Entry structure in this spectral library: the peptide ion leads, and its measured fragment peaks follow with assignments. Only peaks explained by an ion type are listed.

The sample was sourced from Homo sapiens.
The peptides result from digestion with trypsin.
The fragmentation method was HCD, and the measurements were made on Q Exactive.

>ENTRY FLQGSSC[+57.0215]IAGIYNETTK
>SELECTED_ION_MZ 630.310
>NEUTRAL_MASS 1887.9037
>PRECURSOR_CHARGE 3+
m/z, интенсивность, отнесение
101.071, 61, imm(Q)
102.055, 13, imm(E)
120.081, 100, imm(F)
129.102, 53, y1-H2O
130.086, 16, y1-NH3
133.043, 33, imm(C(cam))
136.076, 59, imm(Y)
147.113, 26, y1
216.097, 15, internal NE-CO
233.165, 60, a2
242.150, 16, internal LQ
244.093, 16, internal NE
248.160, 18, y2
261.159, 18, b2
278.114, 17, internal YN
349.209, 19, y3
389.218, 15, b3
592.295, 29, y5
755.356, 90, y6
780.329, 18, b7
868.429, 14, y7
925.459, 70, y8
996.501, 45, y9
//
ID confidence: 0.99

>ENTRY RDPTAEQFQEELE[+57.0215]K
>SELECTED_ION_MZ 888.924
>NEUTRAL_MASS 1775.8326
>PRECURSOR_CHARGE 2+
m/z, интенсивность, отнесение
101.071, 24, imm(Q)
102.055, 10, imm(E)
120.081, 46, imm(F)
129.102, 66, y1-H2O
130.086, 26, y1-NH3
147.112, 60, y1
255.108, 8, b2-NH3
272.135, 100, b2
315.166, 24, y2-H2O
333.177, 64, y2
446.261, 29, y3
470.238, 9, b4
537.253, 10, b9^2
541.273, 18, b5
575.303, 22, y4
670.315, 20, b6
798.371, 26, b7
879.915, 9, p-H2O^2
880.414, 18, p-NH3^2
945.445, 26, b8
1073.504, 19, b9
1174.544, 7, a10
1202.537, 18, b10
1331.579, 49, b11
1444.657, 51, b12
1505.696, 21, y12
1630.738, 27, b13
//
ID confidence: 0.90

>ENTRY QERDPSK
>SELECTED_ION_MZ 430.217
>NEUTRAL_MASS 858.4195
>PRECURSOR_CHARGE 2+
m/z, интенсивность, отнесение
101.071, 7, a1
129.102, 49, y1-H2O
130.086, 35, y1-NH3
147.113, 56, y1
157.097, 9, internal PS-CO
185.092, 13, internal PS
216.134, 12, y2-H2O
234.145, 42, y2
241.082, 4, b2-NH3
272.135, 5, internal RD
313.187, 12, y3-H2O
331.197, 100, y3
357.165, 6, b6^2
414.210, 6, b3
421.212, 14, p-H2O^2
421.706, 18, p-NH3^2
511.226, 13, b4-H2O
512.210, 41, b4-NH3
529.237, 96, b4
696.297, 7, b6-NH3
713.322, 13, b6
//
ID confidence: 0.95

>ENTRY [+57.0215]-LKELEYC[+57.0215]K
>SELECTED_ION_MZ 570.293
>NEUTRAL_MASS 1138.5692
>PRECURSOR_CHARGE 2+
m/z, интенсивность, отнесение
102.055, 5, imm(E)
129.102, 50, y1-H2O
130.086, 6, y1-NH3
133.043, 4, imm(C(cam))
136.076, 13, imm(Y)
143.118, 100, a1
147.113, 12, y1
299.208, 7, b2
307.143, 15, y2
428.251, 4, b3
470.206, 11, y3
599.246, 5, y4
712.335, 10, y5
823.363, 5, y6-H2O
841.376, 23, y6
969.469, 11, y7
//
ID confidence: 0.90